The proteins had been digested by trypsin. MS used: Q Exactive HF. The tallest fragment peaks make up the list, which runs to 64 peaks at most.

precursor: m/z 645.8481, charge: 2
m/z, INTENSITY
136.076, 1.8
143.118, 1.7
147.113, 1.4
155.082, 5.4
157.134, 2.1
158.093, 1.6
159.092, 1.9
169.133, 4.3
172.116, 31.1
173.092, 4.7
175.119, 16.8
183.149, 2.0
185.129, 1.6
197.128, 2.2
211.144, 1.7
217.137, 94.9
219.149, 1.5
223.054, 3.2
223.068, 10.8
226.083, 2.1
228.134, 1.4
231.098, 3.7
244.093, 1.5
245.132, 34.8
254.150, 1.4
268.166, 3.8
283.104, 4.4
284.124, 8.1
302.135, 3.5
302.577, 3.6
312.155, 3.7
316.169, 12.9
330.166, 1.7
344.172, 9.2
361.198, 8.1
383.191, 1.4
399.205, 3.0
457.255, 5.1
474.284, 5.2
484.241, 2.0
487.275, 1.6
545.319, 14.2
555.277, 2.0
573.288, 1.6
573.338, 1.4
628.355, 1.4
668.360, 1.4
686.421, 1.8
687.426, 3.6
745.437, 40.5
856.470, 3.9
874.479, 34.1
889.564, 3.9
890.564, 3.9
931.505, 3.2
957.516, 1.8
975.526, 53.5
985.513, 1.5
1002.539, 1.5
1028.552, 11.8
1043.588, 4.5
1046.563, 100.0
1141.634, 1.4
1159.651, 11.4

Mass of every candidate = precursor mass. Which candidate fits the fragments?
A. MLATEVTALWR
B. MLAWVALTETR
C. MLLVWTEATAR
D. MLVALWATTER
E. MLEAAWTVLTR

Answer: A
Matched b and y ions: 11 for A, 6 for B, 4 for C, 4 for D and 4 for E.

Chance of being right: 0.99
Ion assignments: 155.082 internal AT-H2O, 157.134 internal LA-CO, 158.093 y1-NH3+, 159.092 imm W, 173.092 internal AT, 175.119 y1+, 185.129 internal LA, 217.137 a2+, 231.098 internal TE, 245.132 b2+, 284.124 internal ATE-H2O, 302.135 internal ATE, 312.155 internal TEV-H2O, 316.169 b3+, 330.166 internal TEV, 344.172 y2-NH3+, 361.198 y2+, 399.205 b4-H2O+, 457.255 y3-NH3+, 474.284 y3+, 545.319 y4+, 628.355 y5-H2O+, 745.437 y6+, 856.470 y7-H2O+, 874.479 y7+, 957.516 y8-H2O+, 975.526 y8+, 1028.552 y9-H2O+, 1046.563 y9+, 1141.634 y10-H2O+, 1159.651 y10+